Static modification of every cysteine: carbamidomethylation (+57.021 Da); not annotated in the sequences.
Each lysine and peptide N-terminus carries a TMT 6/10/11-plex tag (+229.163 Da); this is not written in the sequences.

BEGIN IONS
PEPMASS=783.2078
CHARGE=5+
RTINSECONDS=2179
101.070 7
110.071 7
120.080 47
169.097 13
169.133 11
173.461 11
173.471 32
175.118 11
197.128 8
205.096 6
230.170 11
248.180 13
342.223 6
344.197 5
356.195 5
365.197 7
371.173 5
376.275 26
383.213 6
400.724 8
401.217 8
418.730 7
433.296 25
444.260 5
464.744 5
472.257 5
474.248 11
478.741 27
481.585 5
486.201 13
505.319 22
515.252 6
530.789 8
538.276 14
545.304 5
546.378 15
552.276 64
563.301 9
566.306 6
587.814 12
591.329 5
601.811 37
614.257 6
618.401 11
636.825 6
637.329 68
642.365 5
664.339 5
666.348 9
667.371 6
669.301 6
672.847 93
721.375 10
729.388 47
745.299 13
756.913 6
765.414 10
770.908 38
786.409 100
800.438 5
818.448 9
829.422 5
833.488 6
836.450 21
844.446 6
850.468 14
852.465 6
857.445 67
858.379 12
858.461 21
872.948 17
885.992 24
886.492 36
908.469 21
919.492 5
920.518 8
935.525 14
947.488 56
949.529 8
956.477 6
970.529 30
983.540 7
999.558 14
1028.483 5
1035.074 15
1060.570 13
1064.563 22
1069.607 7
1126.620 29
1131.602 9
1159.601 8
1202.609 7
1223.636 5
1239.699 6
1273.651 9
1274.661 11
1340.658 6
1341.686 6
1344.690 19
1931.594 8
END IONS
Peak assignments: y1 175.118; y5 545.304; y7 729.388; y7^2 365.197; y8 786.409; y9 857.445; y10 970.529; y11 1069.607; y12 1126.620; y13 1239.699; b3 563.301; b7 956.477; b7^2 478.741; b8^2 552.276; b9 1202.609; b9^2 601.811; b10 1273.651; b10^2 637.329; b11 1344.690; b11^2 672.847; b12^2 721.375; b13^2 770.908; b14^2 844.446; b15^2 872.948; b16^2 908.469; y7-18^2 356.195; b11-17^2 664.339; AP internal 169.097; PV-28 internal 169.133; PV internal 197.128; FG internal 205.096; PVF internal 344.197; APAM internal 371.173; PVFG internal 401.217; PVFGA internal 472.257; PAMAD internal 486.201; imm Q 101.070; imm H 110.071; imm F 120.080; tag ion 230.170; b10 isotope 1274.661
Rank 1: FADHGAQFVAAPVFGAPAMADAGMLIGVLAGPSAAVER
Estimated probability: 99%
Also possible: nothing close
Mods: only the fixed ones; Calculated mass: 3911.0065 Da; Precursor error: -1.0 ppm; Matched intensity: 57%; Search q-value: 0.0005; Protein match: 6-phosphogluconate dehydrogenase NADP-binding domain-containing protein (CTHT_0032980, G0S5H5); Residues: 115-152; Observed mass: 3911.003 Da; Residues whose order the peaks leave open: F1-D3, H4-Q7, P17-L25, P32-S33, A34-E37

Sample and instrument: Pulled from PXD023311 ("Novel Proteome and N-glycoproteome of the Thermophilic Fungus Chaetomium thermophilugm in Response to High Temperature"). The sample is from Thermochaetoides thermophila. The sample: strain: CGMCC 3.17990; material: mycelium; medium: CCM medium; time: 3 days growth; temperature: 30, 50 and 55 °C mixed in one TMT set; fraction: 2. Proteolysis: trypsin. Tandem mass spectra were obtained on Q Exactive Plus by means of HCD fragmentation.